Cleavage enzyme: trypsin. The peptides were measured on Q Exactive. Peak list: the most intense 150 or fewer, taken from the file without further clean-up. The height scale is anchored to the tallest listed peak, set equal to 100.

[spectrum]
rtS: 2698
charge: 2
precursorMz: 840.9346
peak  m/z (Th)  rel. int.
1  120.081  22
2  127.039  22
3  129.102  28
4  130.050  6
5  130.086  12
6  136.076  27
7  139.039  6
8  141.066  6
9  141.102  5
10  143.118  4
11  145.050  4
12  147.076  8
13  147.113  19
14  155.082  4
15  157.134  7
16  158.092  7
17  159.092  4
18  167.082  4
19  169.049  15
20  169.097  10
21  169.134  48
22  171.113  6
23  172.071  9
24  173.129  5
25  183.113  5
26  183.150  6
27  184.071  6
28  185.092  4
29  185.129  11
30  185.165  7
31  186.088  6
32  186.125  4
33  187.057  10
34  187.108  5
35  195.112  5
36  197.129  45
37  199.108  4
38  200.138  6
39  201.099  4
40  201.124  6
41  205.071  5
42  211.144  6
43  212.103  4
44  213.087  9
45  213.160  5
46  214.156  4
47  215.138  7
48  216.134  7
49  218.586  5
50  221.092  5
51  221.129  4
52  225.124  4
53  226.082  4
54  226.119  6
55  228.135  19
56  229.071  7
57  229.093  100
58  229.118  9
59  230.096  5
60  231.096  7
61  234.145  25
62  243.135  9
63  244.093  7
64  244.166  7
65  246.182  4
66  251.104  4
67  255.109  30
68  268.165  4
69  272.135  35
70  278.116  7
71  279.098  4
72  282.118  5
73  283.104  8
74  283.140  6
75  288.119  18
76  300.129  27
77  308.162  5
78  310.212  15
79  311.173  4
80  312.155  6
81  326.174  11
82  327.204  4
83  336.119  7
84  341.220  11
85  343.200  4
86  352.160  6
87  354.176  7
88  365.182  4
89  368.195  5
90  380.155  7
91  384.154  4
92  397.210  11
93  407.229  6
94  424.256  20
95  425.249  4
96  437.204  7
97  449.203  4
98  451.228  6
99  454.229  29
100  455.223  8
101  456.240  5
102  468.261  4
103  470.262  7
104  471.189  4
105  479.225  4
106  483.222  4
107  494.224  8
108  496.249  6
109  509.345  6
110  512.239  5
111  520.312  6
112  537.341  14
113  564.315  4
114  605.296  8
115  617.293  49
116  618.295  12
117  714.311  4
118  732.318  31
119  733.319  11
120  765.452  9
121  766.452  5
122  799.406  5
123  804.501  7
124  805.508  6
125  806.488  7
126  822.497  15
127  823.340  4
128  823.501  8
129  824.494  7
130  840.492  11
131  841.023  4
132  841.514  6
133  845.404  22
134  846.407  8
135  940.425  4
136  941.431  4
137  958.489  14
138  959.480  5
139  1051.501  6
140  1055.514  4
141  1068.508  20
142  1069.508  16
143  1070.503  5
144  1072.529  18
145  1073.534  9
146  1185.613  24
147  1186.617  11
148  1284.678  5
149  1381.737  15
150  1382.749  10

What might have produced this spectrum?
#1 GGNAPVLNLLDYGYSK (99%)

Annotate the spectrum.
129.102 y1-H2O | 130.086 y1-NH3 | 136.076 immonium Y | 147.113 y1 | 201.099 a3 | 216.134 y2-H2O | 229.093 b3 | 230.096 b3+i | 234.145 y2 | 268.165 int(APV) | 272.135 a4 | 282.118 b4-H2O | 283.104 b4-NH3 | 283.140 int(NAP) | 300.129 b4 | 310.212 int(PVL) | 327.204 int(VLN) | 336.119 int(DYG) | 341.220 int(LNL) | 380.155 b5-NH3 | 384.154 int(YGY) | 397.210 y3 | 424.256 int(PVLN) | 437.204 y4-NH3 | 449.203 int(LDYG) | 454.229 y4 | 471.189 int(YGYS) | 479.225 b6-NH3 | 496.249 b6 | 537.341 int(PVLNL) | 617.293 y5 | 618.295 y5+i | 714.311 y6-H2O | 732.318 y6 | 733.319 y6+i | 845.404 y7 | 846.407 y7+i | 958.489 y8 | 1055.514 y9-NH3 | 1072.529 y9 | 1073.534 y9+i | 1185.613 y10 | 1186.617 y10+i | 1381.737 y12 | 1382.749 y12+i

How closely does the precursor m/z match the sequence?
The computed m/z is 840.9332; the error is therefore +1.6 ppm.

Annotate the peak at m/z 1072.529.
At m/z 1072.529: y9, corresponding to the last 9 residues (NLLDYGYSK), charge 1+.

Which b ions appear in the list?
b3, b4 and b6.

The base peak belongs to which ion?
The identity of the m/z 229.093 peak is b3: the first 3 residues (GGN), charge 1+.